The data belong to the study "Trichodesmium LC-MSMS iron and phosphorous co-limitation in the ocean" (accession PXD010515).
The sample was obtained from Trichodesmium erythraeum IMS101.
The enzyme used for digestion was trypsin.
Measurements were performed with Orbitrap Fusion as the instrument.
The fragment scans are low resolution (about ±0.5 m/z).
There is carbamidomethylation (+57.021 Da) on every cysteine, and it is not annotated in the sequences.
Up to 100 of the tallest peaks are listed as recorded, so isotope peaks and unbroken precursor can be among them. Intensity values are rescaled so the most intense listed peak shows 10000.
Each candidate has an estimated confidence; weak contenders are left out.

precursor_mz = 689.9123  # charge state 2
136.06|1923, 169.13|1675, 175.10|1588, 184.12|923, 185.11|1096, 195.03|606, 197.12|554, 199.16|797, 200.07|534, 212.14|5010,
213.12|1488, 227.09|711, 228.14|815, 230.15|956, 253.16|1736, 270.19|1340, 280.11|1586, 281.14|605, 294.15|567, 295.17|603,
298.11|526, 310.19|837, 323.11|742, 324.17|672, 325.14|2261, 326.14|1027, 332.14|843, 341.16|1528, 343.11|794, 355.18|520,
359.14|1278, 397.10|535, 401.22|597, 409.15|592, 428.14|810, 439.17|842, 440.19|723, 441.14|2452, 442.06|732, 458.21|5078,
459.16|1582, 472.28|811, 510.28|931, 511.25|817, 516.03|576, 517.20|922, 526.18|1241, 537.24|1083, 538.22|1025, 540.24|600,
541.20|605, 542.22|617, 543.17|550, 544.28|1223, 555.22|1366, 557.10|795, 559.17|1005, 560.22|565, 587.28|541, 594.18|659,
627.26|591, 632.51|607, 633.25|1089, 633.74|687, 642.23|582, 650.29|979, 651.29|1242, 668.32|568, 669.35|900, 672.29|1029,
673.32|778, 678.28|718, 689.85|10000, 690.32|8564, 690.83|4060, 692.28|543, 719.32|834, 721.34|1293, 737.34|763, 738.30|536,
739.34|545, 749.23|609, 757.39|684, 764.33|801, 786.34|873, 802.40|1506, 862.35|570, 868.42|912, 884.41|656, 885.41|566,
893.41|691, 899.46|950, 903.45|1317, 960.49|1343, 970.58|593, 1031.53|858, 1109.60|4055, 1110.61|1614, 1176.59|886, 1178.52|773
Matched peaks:
mz,ion
175.10,y1
401.22,y3
786.34,y7
899.46,y8
1109.60,y10
270.19,b2
253.16,b2-17
960.49,b9-18
1110.61,y10 isotope
Match: LRPLILANSPER (99%)
Modified residues: none | Formula: C61H107N19O17 | Monoisotopic mass: 1377.8092 Da | Matched intensity: 11% | Backbone bonds with an ion: 5 of 11 | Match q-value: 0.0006 | Species: Trichodesmium erythraeum | Measured neutral mass: 1377.810 Da